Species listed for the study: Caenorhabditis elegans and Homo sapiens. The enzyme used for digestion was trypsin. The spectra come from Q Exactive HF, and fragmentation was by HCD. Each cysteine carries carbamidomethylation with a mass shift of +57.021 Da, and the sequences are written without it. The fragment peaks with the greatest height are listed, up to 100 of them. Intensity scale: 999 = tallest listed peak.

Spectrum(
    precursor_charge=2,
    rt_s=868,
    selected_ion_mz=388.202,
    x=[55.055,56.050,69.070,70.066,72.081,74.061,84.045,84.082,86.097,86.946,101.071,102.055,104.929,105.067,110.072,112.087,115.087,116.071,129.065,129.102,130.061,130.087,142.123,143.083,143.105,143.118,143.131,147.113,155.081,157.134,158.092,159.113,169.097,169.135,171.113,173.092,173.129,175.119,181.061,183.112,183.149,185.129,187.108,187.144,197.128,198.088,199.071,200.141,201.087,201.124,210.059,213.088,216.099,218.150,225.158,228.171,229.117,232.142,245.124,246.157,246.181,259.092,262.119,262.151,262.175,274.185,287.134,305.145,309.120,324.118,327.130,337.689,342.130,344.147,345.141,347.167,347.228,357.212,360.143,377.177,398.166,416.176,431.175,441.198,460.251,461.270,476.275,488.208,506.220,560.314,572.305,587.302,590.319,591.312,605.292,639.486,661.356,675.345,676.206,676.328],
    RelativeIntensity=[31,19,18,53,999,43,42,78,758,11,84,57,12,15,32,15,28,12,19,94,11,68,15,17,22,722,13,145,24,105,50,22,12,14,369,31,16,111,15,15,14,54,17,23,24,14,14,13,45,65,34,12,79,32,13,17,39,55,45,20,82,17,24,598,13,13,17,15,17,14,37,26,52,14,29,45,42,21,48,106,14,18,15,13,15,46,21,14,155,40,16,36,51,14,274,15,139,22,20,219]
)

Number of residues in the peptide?
7 residues in total.

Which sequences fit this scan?
VAVEDSR
Assignment confidence: very strong, 99%

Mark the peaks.
72.081 [V immonium], 84.045 [E-H2O immonium], 102.055 [E immonium], 112.087 [R-NH3 immonium], 143.118 [a2], 158.092 [y1-NH3], 171.113 [b2], 175.119 [y1], 201.124 [internal VE-CO], 229.117 [internal VE], 245.124 [y2-NH3], 262.151 [y2], 344.147 [internal VED], 377.177 [y3], 431.175 [internal VEDS], 488.208 [y4-H2O], 506.220 [y4], 605.292 [y5], 676.328 [y6]

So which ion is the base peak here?
m/z 72.081 represents V immonium, namely the immonium ion of valine.

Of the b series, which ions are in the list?
b2.